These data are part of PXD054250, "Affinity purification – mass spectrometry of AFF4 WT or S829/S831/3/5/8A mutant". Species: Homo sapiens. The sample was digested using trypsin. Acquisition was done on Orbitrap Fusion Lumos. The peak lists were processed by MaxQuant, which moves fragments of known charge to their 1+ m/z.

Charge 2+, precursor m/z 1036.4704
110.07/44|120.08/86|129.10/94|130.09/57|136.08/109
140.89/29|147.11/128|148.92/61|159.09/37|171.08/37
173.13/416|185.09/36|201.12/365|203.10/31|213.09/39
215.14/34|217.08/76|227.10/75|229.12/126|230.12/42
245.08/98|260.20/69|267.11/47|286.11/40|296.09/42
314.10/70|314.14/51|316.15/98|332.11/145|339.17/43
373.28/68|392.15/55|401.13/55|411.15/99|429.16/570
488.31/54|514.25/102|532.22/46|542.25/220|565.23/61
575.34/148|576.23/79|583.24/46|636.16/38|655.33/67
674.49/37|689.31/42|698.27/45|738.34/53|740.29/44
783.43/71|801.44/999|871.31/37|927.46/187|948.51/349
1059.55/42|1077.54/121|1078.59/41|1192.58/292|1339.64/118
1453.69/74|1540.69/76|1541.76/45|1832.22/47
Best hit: SIDDTSNFDEFPESDILK [confident]
Mods: none
Precursor mass error: -0.3 ppm
Share of listed intensity explained: 74%
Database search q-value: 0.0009
Protein: Serine/threonine-protein kinase 38 (STK38, Q15208)
Taxon: Homo sapiens
Neutral mass: 2070.926 Da
Order taken from the database: S1-I2, D4-T5, P12-E13
Interpreted peaks:
120.08,Imm-F
129.10,y1-H2O
130.09,y1-NH3
147.11,y1
173.13,a2
201.12,b2
217.08,DT internal
227.10,PE internal
229.12,ID internal
245.08,DE internal
260.20,y2
314.10,DDT-H2O internal
314.14,PES internal
316.15,b3
332.11,DDT internal
373.28,y3
392.15,FDE internal
429.16,PESD internal
488.31,y4
532.22,b5
542.25,PESDI internal
575.34,y5
655.33,PESDIL internal
783.43,y7-H2O
801.44,y7
948.51,y8
1059.55,y9-H2O
1077.54,y9
1192.58,y10
1339.64,y11
1453.69,y12